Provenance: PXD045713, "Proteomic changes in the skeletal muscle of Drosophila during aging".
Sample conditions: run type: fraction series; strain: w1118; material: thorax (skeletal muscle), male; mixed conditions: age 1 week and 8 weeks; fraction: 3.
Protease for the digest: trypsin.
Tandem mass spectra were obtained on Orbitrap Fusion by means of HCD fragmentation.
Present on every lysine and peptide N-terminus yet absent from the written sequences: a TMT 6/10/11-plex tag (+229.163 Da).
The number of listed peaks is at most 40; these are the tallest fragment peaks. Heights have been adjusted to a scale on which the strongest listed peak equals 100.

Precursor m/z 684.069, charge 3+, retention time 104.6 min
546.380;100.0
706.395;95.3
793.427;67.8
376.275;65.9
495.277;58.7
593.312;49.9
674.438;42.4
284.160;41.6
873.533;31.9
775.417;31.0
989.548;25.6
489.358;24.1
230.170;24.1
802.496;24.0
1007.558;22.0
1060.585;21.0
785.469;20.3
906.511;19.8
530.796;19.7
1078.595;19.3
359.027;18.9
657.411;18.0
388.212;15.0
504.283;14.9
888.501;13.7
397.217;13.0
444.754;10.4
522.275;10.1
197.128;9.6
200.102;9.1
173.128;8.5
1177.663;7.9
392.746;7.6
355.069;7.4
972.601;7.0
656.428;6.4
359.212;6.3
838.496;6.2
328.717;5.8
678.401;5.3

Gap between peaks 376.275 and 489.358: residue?
Difference 113.083, in line with leucine or isoleucine (L/I) (residue mass 113.084).

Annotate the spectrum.
* 376.275 = y1 +K
* 489.358 = y2 +L
* 546.380 = y3 +G
* 674.438 = y4 +Q
* 802.496 = y5 +Q
* 873.533 = y6 +A
* 972.601 = y7 +V
* 359.212 = b1 +E
* 522.275 = b2 +Y
* 593.312 = b3 +A
* 706.395 = b4 +I
* 793.427 = b5 +S
* 906.511 = b6 +L
* 1007.558 = b7 +T
* 1078.595 = b8 +A
* 1177.663 = b9 +V
* 656.428 = y4-18
* 657.411 = y4-17
* 785.469 = y5-17
* 775.417 = b5-18
* 888.501 = b6-18
* 989.548 = b7-18
* 1060.585 = b8-18
* 678.401 = a4
* 200.102 = int. AQ
* 230.170 = tag ion

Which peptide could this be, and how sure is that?
  EYAISLTAVAQQGLK	99%

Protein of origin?
Tyrosine-protein kinase Fer (FER, P18106), residues 43 to 57.